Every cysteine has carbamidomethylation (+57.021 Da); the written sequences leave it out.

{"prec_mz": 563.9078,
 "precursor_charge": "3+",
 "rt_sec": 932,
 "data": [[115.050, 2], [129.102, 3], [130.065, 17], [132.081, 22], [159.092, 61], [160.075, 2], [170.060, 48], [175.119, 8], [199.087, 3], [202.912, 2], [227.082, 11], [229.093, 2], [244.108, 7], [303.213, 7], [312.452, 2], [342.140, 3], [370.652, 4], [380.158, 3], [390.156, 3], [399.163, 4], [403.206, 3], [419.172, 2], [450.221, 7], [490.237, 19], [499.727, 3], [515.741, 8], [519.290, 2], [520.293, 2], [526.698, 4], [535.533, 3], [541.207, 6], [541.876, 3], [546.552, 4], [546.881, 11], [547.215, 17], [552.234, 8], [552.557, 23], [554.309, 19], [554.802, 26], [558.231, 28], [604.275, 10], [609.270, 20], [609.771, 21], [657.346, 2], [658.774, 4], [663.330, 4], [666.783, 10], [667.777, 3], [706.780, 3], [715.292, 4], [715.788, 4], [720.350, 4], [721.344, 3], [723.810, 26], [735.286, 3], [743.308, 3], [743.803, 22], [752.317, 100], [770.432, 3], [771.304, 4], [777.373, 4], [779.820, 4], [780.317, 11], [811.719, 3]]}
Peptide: WGNN[Deamidated]NRDNNNSNNR
Assignment confidence: 75%
Also possible: WGNNN[Deamidated]RDNNNSNNR - 10%; WGNNNRDNN[Deamidated]NSNNR - 5%; WGNNNRDN[Deamidated]NNSNNR - 5%
These differ only in where the modification sits.
Measured neutral mass: 1688.702 Da
Peak identities for the leading candidate:
* 159.092 = immonium W
* 175.119 = y1
* 229.093 = int. NN
* 244.108 = b2
* 403.206 = y3
* 490.237 = y4
* 558.231 = parent-NH3+++
* 604.275 = y5
* 609.270 = y10++
* 609.771 = y10++ isotope
* 666.783 = y11++
* 715.292 = y12-NH3++
* 715.788 = y12-NH3++ isotope
* 723.810 = y12++
* 743.803 = y13-NH3++
* 752.317 = y13++

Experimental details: The origin of the sample is Homo sapiens. The sample: strain: HEK293T; medium: DMEM with 10% fetal calf serum and 2 mM glutamine; method: Q Exactive, HCD, label-free. Peptides were produced with trypsin as the protease. Peptides were fragmented with HCD.